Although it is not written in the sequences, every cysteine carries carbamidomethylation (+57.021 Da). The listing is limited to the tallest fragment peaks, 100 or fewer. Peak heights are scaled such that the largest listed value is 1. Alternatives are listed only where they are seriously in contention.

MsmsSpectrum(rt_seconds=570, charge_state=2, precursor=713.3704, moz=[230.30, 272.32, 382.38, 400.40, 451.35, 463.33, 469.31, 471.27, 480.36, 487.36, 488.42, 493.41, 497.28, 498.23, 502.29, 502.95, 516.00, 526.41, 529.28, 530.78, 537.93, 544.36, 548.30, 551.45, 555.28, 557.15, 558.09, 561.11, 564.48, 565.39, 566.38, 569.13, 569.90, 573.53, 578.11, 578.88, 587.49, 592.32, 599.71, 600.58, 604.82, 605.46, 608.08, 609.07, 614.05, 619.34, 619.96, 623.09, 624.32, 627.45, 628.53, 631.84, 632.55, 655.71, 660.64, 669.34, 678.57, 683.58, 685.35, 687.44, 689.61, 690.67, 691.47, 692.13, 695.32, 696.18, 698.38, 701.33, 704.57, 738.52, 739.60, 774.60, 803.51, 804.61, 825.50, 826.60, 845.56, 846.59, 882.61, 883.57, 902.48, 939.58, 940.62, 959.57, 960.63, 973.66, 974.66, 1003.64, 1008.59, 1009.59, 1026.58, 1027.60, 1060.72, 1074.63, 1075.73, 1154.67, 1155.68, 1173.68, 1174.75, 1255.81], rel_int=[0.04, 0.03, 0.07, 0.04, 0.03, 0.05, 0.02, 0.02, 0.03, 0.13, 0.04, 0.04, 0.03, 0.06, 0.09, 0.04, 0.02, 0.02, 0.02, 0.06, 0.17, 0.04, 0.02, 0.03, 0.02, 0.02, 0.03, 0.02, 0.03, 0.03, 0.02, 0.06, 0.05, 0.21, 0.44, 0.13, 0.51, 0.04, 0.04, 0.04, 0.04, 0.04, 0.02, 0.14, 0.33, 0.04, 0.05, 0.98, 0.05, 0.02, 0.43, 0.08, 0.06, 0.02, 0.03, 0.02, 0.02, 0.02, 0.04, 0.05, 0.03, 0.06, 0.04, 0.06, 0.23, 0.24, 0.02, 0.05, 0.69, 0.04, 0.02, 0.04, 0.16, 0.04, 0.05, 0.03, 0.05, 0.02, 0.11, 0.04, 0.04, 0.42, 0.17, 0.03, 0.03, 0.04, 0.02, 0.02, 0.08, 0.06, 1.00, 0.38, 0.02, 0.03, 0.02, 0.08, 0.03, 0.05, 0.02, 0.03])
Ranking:
1. GLTKSGGSDRTIAY (0.99)
Mods: none
From protein: Galectin-3-binding protein (LGALS3BP, Q08380)
Species: Homo sapiens
Measured neutral mass: 1424.726 Da
Annotated peaks:
ion	m/z
b3	272.32
b4-H2O	382.38
b4	400.40
b5-H2O	469.31
b5	487.36
b5+i	488.42
b6-H2O	526.41
b6	544.36
y11^2	578.11
b12^2	587.49
y5-H2O	605.46
b13^2	623.09
y12^2	628.53
prec-H2O^2	704.57
y6	738.52
y6+i	739.60
b9	803.51
b9+i	804.61
y7	825.50
y7+i	826.60
y8	882.61
y8+i	883.57
y9	939.58
y9+i	940.62
b10	959.57
y10-H2O	1008.59
y10	1026.58
y10+i	1027.60
b11	1060.72
y11	1154.67
b12	1173.68
b12+i	1174.75
y12	1255.81

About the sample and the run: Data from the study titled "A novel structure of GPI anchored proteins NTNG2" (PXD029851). The material is from Homo sapiens. Sample conditions: strain: Expi293F; material: purified protein from PI-PLC-released cell supernatant; genotype: transient expression of HA-NTNG2; extract: HA affinity purification, in-gel chymotrypsin digest. Enzyme used for proteolysis: chymotrypsin. The mass spectrometer used for acquisition was LTQ Orbitrap Velos. Fragments were measured at unit resolution, so match them within 0.5 m/z.